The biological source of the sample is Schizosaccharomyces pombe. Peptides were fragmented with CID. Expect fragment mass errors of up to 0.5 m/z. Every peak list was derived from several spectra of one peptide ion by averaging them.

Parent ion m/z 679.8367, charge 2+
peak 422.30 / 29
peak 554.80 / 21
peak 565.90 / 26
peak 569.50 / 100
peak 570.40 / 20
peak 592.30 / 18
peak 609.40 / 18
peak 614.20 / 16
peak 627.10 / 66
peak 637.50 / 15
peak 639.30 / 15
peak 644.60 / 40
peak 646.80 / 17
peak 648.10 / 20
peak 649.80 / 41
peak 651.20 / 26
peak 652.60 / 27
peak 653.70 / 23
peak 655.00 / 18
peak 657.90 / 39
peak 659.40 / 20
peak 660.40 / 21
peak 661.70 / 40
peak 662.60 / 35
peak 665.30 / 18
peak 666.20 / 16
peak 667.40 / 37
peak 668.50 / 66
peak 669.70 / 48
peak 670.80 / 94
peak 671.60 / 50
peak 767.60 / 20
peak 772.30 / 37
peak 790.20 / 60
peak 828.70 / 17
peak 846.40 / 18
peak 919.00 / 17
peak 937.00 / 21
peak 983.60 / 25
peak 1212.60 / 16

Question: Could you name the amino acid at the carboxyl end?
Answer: Lysine [K].

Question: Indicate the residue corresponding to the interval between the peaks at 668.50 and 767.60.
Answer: Taking the difference yields 99.10, in agreement with valine (V), residue mass 99.07.

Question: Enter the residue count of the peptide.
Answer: The peptide is 11 residues long.

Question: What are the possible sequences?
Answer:
- DLM(ox)DTVVFFQK: 99%

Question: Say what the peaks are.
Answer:
* 422.30 = y3
* 565.90 = y9++
* 569.50 = y4
* 570.40 = y4 isotope
* 592.30 = b5
* 668.50 = y5
* 670.80 = parent-H2O++
* 767.60 = y6
* 790.20 = b7
* 983.60 = y8
* 1212.60 = b10

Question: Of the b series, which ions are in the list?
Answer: b5, b7 and b10.

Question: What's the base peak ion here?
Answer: At m/z 569.50: y4, corresponding to the last 4 residues (FFQK), charge 1+.

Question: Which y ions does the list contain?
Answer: y3, y4, y5, y6, y8 and y9.